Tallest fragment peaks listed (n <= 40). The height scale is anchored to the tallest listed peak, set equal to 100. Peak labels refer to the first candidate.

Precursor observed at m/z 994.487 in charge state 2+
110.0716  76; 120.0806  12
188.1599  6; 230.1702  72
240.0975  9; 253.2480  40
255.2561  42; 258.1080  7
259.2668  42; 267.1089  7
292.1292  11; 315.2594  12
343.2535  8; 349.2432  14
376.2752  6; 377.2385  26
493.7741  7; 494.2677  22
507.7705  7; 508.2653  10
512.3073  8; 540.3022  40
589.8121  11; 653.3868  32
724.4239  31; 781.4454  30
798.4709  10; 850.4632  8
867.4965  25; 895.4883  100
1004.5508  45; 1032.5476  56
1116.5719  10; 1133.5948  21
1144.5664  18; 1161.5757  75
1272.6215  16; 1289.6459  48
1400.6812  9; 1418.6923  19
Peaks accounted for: b1 377.2385, b2 540.3022, b3 653.3868, b4 724.4239, b5 781.4454, b6 895.4883, b7 1032.5476, b9 1289.6459, b10 1418.6923, y2-18 292.1292, b7-18^2 507.7705, b7-17^2 508.2653, b8-17 1144.5664, b9-17 1272.6215, b10-18 1400.6812, a1 349.2432, a2 512.3073, a6 867.4965, a7 1004.5508, internal-EQ-18 240.0975, internal-EQ 258.1080, internal-HE 267.1089, imm. H 110.0716, imm. F 120.0806, whole tag 230.1702
Assignment: [TMT6plex]-FYLAGNHEQEFLQY
Reliability: 99%
Chemical formula: C91[13C]4H131N20[15N]O26; Calculated monoisotopic mass: 1986.9679 Da; Explained intensity: 69%; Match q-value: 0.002; Precursor neutral mass: 1986.959 Da

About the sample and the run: The sample was taken from Lathyrus oleraceus subsp. oleraceus. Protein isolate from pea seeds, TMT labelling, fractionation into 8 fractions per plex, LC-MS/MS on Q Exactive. Cleaved with trypsin. Data were collected on Q Exactive.